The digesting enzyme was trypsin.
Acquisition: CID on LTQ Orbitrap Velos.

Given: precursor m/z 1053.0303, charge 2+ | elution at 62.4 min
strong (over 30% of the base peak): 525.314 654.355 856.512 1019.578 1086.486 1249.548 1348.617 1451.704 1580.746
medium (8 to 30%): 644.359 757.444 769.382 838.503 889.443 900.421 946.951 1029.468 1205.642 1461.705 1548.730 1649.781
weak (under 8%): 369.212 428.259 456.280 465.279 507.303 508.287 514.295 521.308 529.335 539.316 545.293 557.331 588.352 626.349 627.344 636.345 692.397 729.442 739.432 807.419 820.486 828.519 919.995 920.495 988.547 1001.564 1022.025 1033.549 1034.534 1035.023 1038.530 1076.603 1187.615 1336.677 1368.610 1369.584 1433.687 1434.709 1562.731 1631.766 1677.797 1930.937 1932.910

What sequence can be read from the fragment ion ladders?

The precursor, m/z 1053.0303 with charge state 2+, has neutral mass 2104.046 Da.

The y ladder begins at 19.018 (water plus a proton) and is read from the C-terminus:
y? 428.259: +409.241 = a gap (residues unknown)
y? 525.314: +97.055 = P
y? 654.355: +129.041 = E
y? 769.382: +115.027 = a gap consistent with D
y? 900.421: +131.039 = M
y? 1029.468: +129.047 = a gap consistent with E
y? 1086.486: +57.018 = G
y? 1249.548: +163.062 = Y
y? 1348.617: +99.069 = V
y? 1461.705: +113.088 = L/I
y? 1548.730: +87.025 = S
y? 1649.781: +101.051 = T
What remains between the final y ion and the whole peptide (MH+)? 455.27 = a gap (residues unknown)

b series from the N-terminal end, starting value H+ (1.007):
b? 456.280: +455.273 = a gap (residues unknown)
b? 557.331: +101.051 = T
b? 644.359: +87.028 = S
b? 757.444: +113.085 = L/I
b? 856.512: +99.068 = V
b? 1019.578: +163.066 = Y
b? 1076.603: +57.025 = G
b? 1205.642: +129.039 = a gap consistent with E
b? 1336.677: +131.035 = M
b? 1451.704: +115.027 = a gap consistent with D
b? 1580.746: +129.042 = E
b? 1677.797: +97.051 = P
b? 1930.937: +253.140 = possibly P + R (order not shown)
Subtract the last b ion from the whole peptide (MH+, less water): 156.11 = R

Together the steps give (455.273 Da)TSLVYG(129.039 Da)M(115.027 Da)EP(253.140 Da)R, with each open stretch written as its mass. Any L could be I.

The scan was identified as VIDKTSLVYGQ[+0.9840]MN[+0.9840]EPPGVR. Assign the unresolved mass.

- VIDK: calculated 455.274, observed 455.273
- Q[+0.9840]: calculated 129.043, observed 129.039
- N[+0.9840]: calculated 115.027, observed 115.027
- PGV: calculated 253.143, observed 253.140
Calculated mass 2104.051 Da; observed 2104.046 Da.

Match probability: 0.99
Peaks accounted for: 525.314 y5; 1249.548 y11; 1086.486 y10; 1580.746 b14; 654.355 y6; 1451.704 b13; 856.512 b8; 1019.578 b9; 1348.617 y12; 1548.730 y14; 900.421 y8; 757.444 b7; 889.443 y16 2+; 644.359 b6; 1649.781 y15; 1461.705 y13; 1205.642 b11; 946.951 y17 2+; 769.382 y7; 1029.468 y9; 838.503 b8-H2O; 636.345 y6-H2O; 1562.731 b14-H2O; 739.432 b7-H2O; 557.331 b5; 1336.677 b12; 1001.564 b9-H2O; 626.349 b6-H2O; 456.280 b4; 428.259 y4; 1076.603 b10; 1433.687 b13-H2O; 1631.766 y15-H2O; 1930.937 b18; 529.335 a5; 539.316 b5-H2O; 508.287 y5-NH3; 1677.797 b15; 828.519 a8